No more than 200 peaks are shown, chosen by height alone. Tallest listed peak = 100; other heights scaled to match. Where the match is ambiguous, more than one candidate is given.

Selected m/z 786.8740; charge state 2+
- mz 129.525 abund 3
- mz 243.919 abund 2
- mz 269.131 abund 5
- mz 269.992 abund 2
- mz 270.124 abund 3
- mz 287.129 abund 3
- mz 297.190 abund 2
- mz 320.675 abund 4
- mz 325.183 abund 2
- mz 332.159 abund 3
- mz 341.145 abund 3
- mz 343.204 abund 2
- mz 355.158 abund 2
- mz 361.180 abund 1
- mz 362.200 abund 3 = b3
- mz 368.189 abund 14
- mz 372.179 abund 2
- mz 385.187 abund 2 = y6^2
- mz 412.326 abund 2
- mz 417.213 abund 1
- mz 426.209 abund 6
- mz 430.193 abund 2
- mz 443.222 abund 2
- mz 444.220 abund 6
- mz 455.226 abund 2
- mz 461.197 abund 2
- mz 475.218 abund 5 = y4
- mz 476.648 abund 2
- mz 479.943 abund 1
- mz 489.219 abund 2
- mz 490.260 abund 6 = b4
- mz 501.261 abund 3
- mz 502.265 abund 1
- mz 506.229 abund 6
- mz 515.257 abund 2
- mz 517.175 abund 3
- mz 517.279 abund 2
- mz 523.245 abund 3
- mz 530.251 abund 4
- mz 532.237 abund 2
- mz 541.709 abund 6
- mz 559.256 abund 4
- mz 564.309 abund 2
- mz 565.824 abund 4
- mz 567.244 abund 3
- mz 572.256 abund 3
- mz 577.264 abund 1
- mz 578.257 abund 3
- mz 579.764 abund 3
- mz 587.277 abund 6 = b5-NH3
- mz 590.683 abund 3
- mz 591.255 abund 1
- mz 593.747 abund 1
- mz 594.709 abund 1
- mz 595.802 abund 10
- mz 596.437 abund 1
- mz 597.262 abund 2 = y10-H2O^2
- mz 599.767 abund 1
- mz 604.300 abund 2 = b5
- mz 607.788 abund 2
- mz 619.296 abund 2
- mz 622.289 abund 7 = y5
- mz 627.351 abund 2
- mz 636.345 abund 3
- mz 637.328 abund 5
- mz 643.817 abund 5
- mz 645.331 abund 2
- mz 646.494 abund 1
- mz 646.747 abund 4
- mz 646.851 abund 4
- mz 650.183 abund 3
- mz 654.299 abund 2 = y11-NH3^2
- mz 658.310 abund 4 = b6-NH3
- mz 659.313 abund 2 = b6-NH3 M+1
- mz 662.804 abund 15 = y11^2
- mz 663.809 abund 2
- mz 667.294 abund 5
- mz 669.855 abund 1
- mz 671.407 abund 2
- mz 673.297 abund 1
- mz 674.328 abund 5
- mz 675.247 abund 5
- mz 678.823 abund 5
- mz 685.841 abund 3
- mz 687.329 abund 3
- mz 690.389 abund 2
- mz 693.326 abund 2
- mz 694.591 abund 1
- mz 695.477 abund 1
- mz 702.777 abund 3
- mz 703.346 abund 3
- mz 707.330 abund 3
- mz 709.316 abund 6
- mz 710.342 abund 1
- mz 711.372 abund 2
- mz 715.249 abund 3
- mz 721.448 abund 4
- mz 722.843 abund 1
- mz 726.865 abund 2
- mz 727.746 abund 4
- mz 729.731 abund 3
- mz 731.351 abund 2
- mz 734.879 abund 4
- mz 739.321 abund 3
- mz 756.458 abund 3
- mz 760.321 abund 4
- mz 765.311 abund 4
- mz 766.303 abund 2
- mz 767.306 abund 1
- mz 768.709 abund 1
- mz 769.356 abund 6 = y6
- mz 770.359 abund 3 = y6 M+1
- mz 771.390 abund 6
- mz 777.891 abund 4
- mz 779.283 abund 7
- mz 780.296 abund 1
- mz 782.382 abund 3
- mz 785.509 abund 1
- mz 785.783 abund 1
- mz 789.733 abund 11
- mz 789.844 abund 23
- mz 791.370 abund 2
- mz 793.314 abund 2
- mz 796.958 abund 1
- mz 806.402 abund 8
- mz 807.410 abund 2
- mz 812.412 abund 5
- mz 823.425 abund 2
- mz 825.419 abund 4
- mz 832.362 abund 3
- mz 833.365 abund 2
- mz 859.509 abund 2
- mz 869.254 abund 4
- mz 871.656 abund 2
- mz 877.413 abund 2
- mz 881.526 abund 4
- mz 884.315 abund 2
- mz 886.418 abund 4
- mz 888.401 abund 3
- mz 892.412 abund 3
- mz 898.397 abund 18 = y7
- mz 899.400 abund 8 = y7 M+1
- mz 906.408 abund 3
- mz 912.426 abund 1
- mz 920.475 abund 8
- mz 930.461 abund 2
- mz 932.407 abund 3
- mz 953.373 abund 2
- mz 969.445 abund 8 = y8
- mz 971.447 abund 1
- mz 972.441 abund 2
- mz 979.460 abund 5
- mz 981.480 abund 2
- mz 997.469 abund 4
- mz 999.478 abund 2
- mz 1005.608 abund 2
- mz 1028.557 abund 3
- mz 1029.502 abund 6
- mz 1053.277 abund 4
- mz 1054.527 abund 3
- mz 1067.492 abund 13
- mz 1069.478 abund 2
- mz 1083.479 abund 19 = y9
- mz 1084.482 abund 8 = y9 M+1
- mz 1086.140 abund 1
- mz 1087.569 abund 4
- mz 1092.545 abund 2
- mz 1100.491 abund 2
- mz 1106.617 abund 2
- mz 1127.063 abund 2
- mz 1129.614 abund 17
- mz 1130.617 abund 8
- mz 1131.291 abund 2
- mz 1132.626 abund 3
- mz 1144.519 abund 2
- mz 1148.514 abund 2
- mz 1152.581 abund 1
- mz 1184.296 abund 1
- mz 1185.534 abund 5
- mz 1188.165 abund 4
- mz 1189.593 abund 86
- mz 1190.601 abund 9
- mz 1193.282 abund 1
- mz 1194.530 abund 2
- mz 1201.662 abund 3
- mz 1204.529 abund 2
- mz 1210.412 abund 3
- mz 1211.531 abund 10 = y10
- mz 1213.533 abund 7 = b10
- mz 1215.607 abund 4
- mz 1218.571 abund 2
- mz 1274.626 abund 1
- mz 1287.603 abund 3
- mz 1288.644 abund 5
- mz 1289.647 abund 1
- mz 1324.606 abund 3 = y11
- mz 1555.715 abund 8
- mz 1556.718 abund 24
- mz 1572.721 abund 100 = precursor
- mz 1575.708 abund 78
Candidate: TFIQNAEFFDANR [90%]
Chemical formula: C71H101N19O22 | Calculated monoisotopic mass: 1571.7369 Da | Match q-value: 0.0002 | From protein: Uncharacterized protein (PDIGIT_LOCUS13923, A0A9W4USM4) | Residues: 265-277 | Measured neutral mass: 1571.733 Da

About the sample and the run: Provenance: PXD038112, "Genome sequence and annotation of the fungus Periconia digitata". Sample organism: Periconia digitata. Proteomic data were generated to support genome annotation of the fungus Periconia digitata, grown in several liquid media. Mycelium proteins were extracted sequentially with different buffers and analysed by LC-MS/MS. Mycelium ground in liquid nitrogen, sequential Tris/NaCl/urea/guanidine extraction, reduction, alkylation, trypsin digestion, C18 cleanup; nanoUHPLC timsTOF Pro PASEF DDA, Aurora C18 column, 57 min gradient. Recorded for this sample: strain: Y3 (CNCM I-4278); material: mycelium. The digest was prepared with trypsin. The instrument used was timsTOF Pro.